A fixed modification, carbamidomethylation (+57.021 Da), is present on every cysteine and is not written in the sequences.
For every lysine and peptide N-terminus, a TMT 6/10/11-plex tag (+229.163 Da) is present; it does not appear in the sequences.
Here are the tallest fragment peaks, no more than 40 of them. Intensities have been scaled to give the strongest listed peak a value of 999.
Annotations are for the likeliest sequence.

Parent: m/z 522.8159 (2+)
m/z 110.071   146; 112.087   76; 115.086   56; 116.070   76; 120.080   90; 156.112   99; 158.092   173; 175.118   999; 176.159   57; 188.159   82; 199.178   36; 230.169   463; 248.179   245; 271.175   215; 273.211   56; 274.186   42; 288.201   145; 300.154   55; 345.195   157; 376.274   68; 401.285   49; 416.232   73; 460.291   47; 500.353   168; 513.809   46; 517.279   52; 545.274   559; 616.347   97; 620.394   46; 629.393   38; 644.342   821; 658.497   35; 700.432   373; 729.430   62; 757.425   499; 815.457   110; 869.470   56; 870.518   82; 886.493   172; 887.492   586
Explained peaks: {"175.12": "y1", "288.20": "y2", "401.29": "y3", "500.35": "y4", "629.39": "y5", "700.43": "y6", "345.20": "b1", "416.23": "b2", "545.27": "b3", "644.34": "b4", "757.43": "b5", "158.09": "y1-NH3", "271.18": "y2-NH3", "517.28": "a3", "616.35": "a4", "729.43": "a5", "513.81": "precursor-H2O^2", "300.15": "internal AEV", "112.09": "imm. R-NH3", "230.17": "intact tag"}
Potential peptides:
1) DAEVILR (very strong, 99%)
Modifications: only the fixed ones
Molecular formula: C43[13C]4H82N11[15N]O14
Backbone bonds with an ion: 6 of 6
Protein: Major facilitator superfamily (MFS) profile domain-containing protein (NEMVEDRAFT_v1g89058, A7RPJ7)
Residues: 162-168
Stretches of unproven order: none

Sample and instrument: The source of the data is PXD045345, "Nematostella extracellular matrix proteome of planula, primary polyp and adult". The analysed material came from Nematostella vectensis. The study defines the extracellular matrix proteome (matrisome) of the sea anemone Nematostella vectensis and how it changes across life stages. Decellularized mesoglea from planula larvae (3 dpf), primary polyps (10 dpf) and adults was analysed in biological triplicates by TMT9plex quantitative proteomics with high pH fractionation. Experimental condition: material: decellularized mesoglea (extracellular matrix). Proteins were digested with trypsin. The instrument used was Q Exactive.